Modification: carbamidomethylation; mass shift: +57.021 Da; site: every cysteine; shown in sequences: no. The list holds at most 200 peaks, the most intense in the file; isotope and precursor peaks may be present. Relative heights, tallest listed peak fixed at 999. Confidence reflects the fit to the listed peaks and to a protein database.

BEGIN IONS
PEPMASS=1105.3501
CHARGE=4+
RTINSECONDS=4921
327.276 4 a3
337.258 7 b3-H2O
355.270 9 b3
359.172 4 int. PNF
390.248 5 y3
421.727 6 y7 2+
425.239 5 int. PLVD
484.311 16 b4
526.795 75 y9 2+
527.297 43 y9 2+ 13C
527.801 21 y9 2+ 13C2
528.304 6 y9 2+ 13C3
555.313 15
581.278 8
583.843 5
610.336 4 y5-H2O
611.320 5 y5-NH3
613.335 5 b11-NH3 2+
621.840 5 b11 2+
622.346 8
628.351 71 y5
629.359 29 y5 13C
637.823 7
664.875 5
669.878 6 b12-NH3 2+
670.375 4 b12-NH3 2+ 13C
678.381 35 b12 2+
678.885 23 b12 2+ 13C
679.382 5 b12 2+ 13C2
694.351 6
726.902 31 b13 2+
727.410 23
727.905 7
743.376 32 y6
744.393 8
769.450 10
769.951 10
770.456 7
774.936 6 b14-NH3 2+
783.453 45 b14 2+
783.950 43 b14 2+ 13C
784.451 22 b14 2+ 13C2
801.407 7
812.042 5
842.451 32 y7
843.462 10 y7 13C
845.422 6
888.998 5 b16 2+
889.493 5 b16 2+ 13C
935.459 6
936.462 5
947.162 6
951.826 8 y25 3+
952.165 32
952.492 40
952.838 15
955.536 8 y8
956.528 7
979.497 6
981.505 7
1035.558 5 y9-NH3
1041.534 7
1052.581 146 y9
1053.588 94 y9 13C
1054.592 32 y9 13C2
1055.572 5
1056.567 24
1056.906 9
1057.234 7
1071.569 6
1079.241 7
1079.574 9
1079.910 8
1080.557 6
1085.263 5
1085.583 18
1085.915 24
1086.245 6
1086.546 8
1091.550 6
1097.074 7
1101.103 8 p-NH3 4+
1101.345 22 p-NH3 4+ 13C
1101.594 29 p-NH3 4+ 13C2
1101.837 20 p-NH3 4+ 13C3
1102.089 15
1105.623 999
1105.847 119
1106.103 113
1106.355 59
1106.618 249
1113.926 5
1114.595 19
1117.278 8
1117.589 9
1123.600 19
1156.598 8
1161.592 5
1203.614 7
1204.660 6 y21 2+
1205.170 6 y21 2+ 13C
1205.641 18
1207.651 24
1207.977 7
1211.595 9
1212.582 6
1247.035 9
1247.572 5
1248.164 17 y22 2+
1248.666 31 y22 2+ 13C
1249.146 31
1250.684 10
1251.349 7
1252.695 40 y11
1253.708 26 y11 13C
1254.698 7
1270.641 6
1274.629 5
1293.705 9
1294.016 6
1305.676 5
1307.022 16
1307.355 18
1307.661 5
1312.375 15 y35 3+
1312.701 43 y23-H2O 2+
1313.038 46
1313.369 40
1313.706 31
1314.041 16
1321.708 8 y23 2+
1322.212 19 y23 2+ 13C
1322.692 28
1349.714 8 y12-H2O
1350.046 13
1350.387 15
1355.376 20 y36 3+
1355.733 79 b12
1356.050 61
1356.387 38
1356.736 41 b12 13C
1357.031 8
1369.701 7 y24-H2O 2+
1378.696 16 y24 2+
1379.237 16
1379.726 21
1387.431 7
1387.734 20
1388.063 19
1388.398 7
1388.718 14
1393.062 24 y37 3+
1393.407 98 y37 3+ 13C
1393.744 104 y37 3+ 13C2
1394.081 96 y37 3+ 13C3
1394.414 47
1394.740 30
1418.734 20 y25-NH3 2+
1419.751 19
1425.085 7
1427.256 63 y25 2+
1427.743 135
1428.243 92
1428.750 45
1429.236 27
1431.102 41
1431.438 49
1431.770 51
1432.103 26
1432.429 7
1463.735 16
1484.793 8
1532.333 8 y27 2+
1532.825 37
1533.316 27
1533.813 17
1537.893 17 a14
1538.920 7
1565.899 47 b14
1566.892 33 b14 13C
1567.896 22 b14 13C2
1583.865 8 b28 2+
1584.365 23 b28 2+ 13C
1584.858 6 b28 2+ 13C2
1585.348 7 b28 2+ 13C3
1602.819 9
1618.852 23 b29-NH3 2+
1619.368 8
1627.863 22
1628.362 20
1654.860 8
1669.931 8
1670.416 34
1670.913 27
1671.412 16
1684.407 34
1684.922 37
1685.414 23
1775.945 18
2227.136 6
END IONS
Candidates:
* KLLEGEESRISLPLPNFSSLNLRETNLDSLPLVDTHSKR (confidence 90%)
Precursor mass error: +2.4 ppm | Bonds covered: 18 of 38 | Protein match: Vimentin (VIM, P08670) | Residues: 402-440 | Organism: Homo sapiens | Residues the ladder does not order: K1-L2, G5-S11, S19-D28, S29-L30, T35-H36, S37-R39

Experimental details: The sample analysed here came from Homo sapiens. Recorded for this sample: clinical group: rheumatoid arthritis; material: CD14+ monocytes; method: LC-MS/MS Q Exactive. Proteins were digested with trypsin. Acquired with HCD fragmentation.